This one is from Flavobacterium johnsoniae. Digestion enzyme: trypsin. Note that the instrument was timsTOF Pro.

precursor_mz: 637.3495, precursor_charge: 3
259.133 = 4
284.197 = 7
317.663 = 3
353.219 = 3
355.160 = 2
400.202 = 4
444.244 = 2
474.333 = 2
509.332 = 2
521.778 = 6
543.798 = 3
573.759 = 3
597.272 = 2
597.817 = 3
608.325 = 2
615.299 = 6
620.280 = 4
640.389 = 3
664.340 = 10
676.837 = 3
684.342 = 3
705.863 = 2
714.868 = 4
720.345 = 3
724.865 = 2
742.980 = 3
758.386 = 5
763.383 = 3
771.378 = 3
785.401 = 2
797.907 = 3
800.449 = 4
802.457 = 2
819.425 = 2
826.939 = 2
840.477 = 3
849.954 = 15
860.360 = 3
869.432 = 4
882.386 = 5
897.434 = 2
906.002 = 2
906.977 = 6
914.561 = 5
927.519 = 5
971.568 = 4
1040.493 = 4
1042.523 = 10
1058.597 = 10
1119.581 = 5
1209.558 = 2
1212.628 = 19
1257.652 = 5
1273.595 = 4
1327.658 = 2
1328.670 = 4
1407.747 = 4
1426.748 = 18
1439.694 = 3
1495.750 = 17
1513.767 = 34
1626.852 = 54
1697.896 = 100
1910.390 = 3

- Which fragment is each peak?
  840.48 y6, 927.52 y7, 1042.52 y8, 521.78 y8++, 1212.63 y10, 1327.66 y11, 664.34 y11++, 1426.75 y12, 1513.77 y13, 1626.85 y14, 1697.90 y15, 906.00 y16++, 284.20 b3, 597.82 y10-H2O++, 1495.75 y13-H2O

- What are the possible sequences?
  1) VIALSVDGLDSHKEWIK (near certain, 99%)